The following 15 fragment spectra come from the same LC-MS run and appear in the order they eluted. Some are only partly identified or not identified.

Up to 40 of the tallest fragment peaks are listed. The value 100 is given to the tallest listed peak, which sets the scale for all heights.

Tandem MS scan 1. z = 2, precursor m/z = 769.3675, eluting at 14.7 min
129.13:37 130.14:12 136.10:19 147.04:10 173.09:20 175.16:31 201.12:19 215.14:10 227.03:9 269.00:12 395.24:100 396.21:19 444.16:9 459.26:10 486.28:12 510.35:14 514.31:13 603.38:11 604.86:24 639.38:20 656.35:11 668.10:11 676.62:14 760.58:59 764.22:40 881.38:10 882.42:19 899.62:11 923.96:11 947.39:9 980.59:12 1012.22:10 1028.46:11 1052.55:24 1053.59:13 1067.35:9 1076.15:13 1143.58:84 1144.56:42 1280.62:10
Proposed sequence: SLERGLDQEDYGR
Match probability: 99%
Modifications: none
Precursor error: +2.3 ppm
Fragment assignments: y1 (175.16), y3 (395.24), y4 (510.35), y7 (882.42), y9 (1052.55), y10²⁺ (604.86), b2 (201.12), b4 (486.28), b6 (656.35), b8 (899.62), b9 (1028.46), b10 (1143.58), y2-NH3 (215.14), a2 (173.09), y5 or b6-NH3 (639.38), precursor-H2O²⁺ (760.58), Y immonium (136.10), y3 iso1 (396.21), y9 iso1 (1053.59), b10 iso1 (1144.56)

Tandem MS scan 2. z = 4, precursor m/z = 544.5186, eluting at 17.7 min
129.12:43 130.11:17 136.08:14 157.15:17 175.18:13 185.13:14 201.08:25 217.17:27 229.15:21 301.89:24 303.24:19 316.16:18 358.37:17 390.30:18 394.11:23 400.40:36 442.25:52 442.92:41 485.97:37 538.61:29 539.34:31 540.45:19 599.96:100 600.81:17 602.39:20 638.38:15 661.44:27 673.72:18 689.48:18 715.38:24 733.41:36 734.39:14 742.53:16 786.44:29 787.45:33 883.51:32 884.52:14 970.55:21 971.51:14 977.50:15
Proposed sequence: SKGSQGTSPFPMSPPSPDSRK
Match probability: 99%
Modifications: none
Precursor error: +1.2 ppm
Fragment assignments: y2 (303.24), y3 (390.30), y5 (602.39), y5²⁺ (301.89), y6 (689.48), y7 (786.44), y8 (883.51), y8²⁺ (442.25), y9 (970.55), y9²⁺ (485.97), y11²⁺ (599.96), y11³⁺ (400.40), y12²⁺ (673.72), b8 (733.41), b10 (977.50), b16²⁺ (787.45), y1-H2O (129.12), b8-H2O (715.38), b8 iso1 (734.39), y8 iso1 (884.52), y9 iso1 (971.51)

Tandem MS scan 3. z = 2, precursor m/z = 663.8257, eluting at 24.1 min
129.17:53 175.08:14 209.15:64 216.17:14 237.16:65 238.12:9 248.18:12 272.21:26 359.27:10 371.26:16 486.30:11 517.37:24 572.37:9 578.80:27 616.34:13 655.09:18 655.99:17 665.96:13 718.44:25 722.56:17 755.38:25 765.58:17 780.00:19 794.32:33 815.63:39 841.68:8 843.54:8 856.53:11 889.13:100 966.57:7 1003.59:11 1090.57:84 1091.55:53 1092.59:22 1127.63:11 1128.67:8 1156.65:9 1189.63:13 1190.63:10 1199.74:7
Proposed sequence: HVSFTPGDDVPR
Match probability: 99%
Modifications: none
Precursor error: +0.3 ppm
Fragment assignments: y1 (175.08), y2 (272.21), y3 (371.26), y4 (486.30), y7 (755.38), y8 (856.53), y9 (1003.59), y10 (1090.57), y11 (1189.63), b2 (237.16), b5 (572.37), a2 (209.15), precursor-H2O²⁺ (655.09), y10 iso1 (1091.55), y11 iso1 (1190.63)

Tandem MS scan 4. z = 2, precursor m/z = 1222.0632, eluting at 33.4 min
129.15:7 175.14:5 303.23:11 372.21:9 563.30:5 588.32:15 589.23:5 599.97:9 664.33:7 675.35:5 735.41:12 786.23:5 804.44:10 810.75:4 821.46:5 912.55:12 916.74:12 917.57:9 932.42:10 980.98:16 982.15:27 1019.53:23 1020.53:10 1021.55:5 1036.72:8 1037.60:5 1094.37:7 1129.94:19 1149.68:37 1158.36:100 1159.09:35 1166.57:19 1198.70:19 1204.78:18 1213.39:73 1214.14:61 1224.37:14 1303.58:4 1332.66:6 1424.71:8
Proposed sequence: KGWSESEQSEEFGGGIATMERK
Match probability: 99%
Modifications: none
Precursor error: -0.1 ppm
Fragment assignments: y2 (303.23), y4 (563.30), y5 (664.33), y6 (735.41), y11 (1166.57), y13 (1424.71), y19²⁺ (1036.72), y20²⁺ (1129.94), y21²⁺ (1158.36), b3 (372.21), b5 (588.32), b6 (675.35), b7 (804.44), b8 (932.42), y1-H2O (129.15), b7-H2O (786.23), y10 or b9 (1019.53), precursor-H2O²⁺ (1213.39), b5 iso1 (589.23)

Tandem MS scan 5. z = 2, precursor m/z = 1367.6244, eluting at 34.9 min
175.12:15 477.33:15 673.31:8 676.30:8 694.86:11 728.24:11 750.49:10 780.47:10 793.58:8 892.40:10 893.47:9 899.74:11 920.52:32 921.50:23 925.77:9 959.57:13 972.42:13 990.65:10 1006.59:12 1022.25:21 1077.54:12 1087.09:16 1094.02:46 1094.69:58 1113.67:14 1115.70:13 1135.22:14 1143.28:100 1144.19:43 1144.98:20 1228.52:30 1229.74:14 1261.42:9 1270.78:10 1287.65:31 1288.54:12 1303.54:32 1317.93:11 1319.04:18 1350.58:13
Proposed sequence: STLSSASGPDSGIESAPAEDQAAQGTSGR
Match probability: 90%
Modifications: none
Precursor error: +0.6 ppm
Fragment assignments: y1 (175.12), y5 (477.33), y7 (676.30), y13 (1287.65), y23²⁺ (1094.69), b8-H2O (673.31), b11-H2O or y10-H2O (972.42), y10 or b11 (990.65), y13 iso1 (1288.54)

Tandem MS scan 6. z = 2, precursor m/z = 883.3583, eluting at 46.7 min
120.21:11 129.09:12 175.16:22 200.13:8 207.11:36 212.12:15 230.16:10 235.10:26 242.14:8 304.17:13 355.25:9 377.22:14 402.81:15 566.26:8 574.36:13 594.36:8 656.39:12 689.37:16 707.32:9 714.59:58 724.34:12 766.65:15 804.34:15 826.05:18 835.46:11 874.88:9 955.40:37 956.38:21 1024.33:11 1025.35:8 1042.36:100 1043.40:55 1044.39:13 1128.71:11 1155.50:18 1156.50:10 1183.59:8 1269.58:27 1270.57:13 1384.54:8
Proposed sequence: HDEDAGVECSHQDPNL
Match probability: 90%
Modifications: none
Precursor error: +0.6 ppm
Fragment assignments: y9 (1042.36), y12 (1269.58), y13 (1384.54), b7 (724.34), b9 (956.38), b2-H2O (235.10), b7-NH3 (707.32), y12 iso1 (1270.57)

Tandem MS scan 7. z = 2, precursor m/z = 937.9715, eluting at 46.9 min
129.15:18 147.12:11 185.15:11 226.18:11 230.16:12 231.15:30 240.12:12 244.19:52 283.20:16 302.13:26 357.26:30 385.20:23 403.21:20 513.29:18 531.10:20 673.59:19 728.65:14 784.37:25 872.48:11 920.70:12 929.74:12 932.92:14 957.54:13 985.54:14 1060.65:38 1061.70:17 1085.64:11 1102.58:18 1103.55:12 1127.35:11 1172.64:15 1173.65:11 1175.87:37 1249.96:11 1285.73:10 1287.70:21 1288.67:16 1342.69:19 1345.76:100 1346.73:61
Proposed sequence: SAQTSLDSQEEATGILPK
Match probability: 90%
Modifications: none
Precursor error: +0.8 ppm
Fragment assignments: y1 (147.12), y2 (244.19), y3 (357.26), y9 (957.54), y10 (1085.64), y11 (1172.64), y12 (1287.70), y1-H2O (129.15), y2-H2O (226.18), y11 iso1 (1173.65), y12 iso1 (1288.67)

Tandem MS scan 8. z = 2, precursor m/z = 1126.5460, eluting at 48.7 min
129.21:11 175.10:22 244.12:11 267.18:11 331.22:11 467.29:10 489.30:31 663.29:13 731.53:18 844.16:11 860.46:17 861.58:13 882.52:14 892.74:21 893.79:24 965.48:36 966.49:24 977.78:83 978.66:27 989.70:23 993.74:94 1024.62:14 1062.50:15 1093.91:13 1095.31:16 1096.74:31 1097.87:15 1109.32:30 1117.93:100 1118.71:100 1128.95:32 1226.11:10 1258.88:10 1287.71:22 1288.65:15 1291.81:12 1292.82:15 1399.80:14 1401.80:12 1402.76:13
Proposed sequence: HEAEVQRDNLAEELESVAGR
Match probability: 99%
Modifications: none
Precursor error: -2.4 ppm
Fragment assignments: y1 (175.10), y5 (489.30), y7 (731.53), y8 (860.46), y9 (989.70), y12 (1287.71), y13 (1402.76), y15²⁺ (844.16), y16²⁺ (893.79), y18²⁺ (993.74), b2 (267.18), b4 (467.29), b8 (965.48), b15²⁺ (882.52), b9-NH3 (1062.50), precursor-H2O²⁺ (1117.93), b8 iso1 (966.49), y12 iso1 (1288.65)

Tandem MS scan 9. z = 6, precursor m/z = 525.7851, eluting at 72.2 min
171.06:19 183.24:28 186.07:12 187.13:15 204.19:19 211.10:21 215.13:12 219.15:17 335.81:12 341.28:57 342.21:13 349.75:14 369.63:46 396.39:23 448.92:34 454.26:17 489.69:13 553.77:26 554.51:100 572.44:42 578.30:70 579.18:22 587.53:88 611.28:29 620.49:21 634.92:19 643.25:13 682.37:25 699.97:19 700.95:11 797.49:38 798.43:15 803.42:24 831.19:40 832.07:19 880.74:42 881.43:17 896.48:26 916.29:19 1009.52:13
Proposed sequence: RVFGTHTTQKELFDVVANPLVDDLIHGK
Match probability: 99%
Modifications: none
Precursor error: +0.0 ppm
Fragment assignments: y2 (204.19), y3 (341.28), y3²⁺ (171.06), y4 (454.26), y6 (682.37), y7 (797.49), y8 (896.48), y8²⁺ (448.92), y9 (1009.52), y15²⁺ (803.42), b6²⁺ (349.75), b12²⁺ (699.97), b14²⁺ (831.19), b14³⁺ (554.51), b15²⁺ (880.74), b15³⁺ (587.53), b16³⁺ (620.49), y2-H2O (186.07), y2-NH3 (187.13), y7 iso1 (798.43)

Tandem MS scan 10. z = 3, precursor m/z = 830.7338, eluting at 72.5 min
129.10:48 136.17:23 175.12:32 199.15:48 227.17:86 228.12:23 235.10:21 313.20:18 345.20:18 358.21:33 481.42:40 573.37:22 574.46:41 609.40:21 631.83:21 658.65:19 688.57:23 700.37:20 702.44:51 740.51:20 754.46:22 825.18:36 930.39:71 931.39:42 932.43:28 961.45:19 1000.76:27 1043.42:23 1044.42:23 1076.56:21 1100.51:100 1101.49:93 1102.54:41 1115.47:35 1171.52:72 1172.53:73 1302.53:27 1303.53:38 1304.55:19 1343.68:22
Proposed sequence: LRDLQGAMDDLDADMKEVEAVR
Match probability: 99%
Modifications: none
Precursor error: -3.8 ppm
Fragment assignments: y1 (175.12), y3 (345.20), y5 (573.37), y6 (702.44), y8 (961.45), y9 (1076.56), y10²⁺ (574.46), y11²⁺ (631.83), y12²⁺ (688.57), b7 (754.46), b10 (1115.47), b12 (1343.68), y19-H2O²⁺ (1044.42), b5-NH3 (609.40), y8²⁺ or b4-NH3 (481.42), precursor-H2O³⁺ (825.18)

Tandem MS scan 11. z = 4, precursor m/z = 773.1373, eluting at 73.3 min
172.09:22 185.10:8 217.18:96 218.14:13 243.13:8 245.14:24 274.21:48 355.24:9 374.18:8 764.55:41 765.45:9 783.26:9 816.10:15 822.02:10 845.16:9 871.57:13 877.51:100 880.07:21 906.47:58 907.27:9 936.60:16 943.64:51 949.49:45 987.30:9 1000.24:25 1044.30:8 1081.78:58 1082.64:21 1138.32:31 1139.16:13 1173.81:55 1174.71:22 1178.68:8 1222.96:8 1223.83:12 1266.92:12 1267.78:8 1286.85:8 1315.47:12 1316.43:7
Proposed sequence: MLESPSVAIYIKDDSRNVYYELNDVR
Match probability: 99%
Modifications: none
Precursor error: +0.8 ppm
Fragment assignments: y2 (274.21), y12²⁺ (764.55), y13²⁺ (822.02), y15²⁺ (943.64), y16²⁺ (1000.24), y17²⁺ (1081.78), y18²⁺ (1138.32), y19²⁺ (1173.81), y20²⁺ (1222.96), y20³⁺ (816.10), y21²⁺ (1266.92), y21³⁺ (845.16), y22²⁺ (1315.47), y22³⁺ (877.51), y23³⁺ (906.47), y24³⁺ (949.49), b2 (245.14), b3 (374.18), y4-H2O²⁺ (243.13), a2 (217.18)

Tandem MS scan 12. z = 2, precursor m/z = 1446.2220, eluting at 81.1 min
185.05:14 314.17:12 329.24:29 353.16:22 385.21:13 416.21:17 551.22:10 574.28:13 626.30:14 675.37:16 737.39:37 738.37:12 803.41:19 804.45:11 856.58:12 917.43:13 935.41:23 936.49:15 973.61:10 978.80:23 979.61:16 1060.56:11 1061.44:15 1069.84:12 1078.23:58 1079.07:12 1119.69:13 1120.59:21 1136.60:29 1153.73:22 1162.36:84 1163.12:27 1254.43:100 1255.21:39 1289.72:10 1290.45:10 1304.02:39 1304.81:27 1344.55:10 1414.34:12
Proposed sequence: LAEAPSPAPTPSPTPLEDFGLQTSASPGR
Match probability: 99%
Modifications: none
Precursor error: -1.9 ppm
Fragment assignments: y3 (329.24), y4 (416.21), y6 (574.28), y7 (675.37), y8 (803.41), y10 (973.61), y11 (1120.59), y21²⁺ (1078.23), y23²⁺ (1162.36), y25²⁺ (1254.43), b2 (185.05), b3 (314.17), b4 (385.21), b8 (737.39), b10 (935.41), b12 (1119.69), b6-H2O (551.22), b10-H2O (917.43), y26²⁺ or a14 (1289.72), b8 iso1 (738.37), y8 iso1 (804.45), b10 iso1 (936.49)

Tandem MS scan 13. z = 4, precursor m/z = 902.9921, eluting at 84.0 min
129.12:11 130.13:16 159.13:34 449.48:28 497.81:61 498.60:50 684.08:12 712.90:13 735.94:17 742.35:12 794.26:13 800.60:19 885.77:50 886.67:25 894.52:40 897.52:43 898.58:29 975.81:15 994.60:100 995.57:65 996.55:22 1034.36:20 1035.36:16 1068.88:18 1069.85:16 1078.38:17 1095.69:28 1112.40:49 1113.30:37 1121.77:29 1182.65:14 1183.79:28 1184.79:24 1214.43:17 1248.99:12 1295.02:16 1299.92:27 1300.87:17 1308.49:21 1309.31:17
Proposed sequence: RETFVLKDSPVRDLLPTVSSWSTPPPSSLAGLR
Match probability: 60%
Fragment assignments: y8 (800.60), y9 (897.52), y9²⁺ (449.48), y10 (994.60), y10²⁺ (497.81), y11 (1095.69), y12 (1182.65), b15²⁺ (885.77), b18²⁺ (1034.36), b21²⁺ (1214.43), b23²⁺ (1308.49), b17-H2O²⁺ (975.81), b19-H2O²⁺ (1068.88), b20-H2O²⁺ (1112.40), b22-H2O²⁺ (1248.99), a1 (129.12), W immonium (159.13), y9 iso1 (898.58), y10 iso1 (995.57)

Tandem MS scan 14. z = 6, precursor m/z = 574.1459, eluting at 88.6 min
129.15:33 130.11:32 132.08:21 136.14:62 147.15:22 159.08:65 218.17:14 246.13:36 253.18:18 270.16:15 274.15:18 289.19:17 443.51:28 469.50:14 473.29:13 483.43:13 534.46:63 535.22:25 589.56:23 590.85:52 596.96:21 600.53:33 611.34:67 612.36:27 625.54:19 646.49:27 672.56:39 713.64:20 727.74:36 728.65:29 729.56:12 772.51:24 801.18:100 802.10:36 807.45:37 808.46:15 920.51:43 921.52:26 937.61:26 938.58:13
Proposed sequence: LRPEDPVLKELYLSWGSILERDGHYAIAAK
Match probability: 99%
Modifications: none
Precursor error: +0.5 ppm
Fragment assignments: y1 (147.15), y2 (218.17), y3 (289.19), y5 (473.29), y12²⁺ (672.56), y14²⁺ (772.51), y15²⁺ (801.18), y15³⁺ (534.46), y17²⁺ (937.61), y17³⁺ (625.54), b2 (270.16), b5 (611.34), b7 (807.45), b10²⁺ (589.56), b12²⁺ (727.74), y1-H2O (129.15), b2-NH3 (253.18), b8 or b15²⁺ (920.51), Y immonium (136.14), W immonium (159.08), b5 iso1 (612.36), b7 iso1 (808.46)

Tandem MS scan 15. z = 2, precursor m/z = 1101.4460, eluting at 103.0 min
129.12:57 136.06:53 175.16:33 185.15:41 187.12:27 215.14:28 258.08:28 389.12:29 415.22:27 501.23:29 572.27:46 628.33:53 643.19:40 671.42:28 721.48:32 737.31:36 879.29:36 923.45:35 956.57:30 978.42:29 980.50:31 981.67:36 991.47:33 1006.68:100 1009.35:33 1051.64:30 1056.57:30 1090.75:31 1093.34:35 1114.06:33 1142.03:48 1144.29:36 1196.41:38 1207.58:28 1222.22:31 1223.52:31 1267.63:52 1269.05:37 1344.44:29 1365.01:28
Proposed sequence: [+42.0106]-MEGMEDAEADCSVAFAEAQR
Match probability: 90%
Modifications: acetylation on the N-terminus
Precursor error: +2.9 ppm
Fragment assignments: y1 (175.16), y6 (721.48), y11 (1196.41), y12 (1267.63), y9 or a9 (978.42)

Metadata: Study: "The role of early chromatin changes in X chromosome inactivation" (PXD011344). Organism of origin: Mus musculus. Sample conditions: strain: TX1072 female embryonic stem cell line or derived clone; material: embryonic stem cell nuclear extract; extract: anti-FLAG immunoprecipitation, on-bead digest. Proteins were cut into peptides with trypsin. Fragmentation was carried out by HCD, with Orbitrap Fusion as the instrument. Fragment m/z values are accurate only to about 0.5.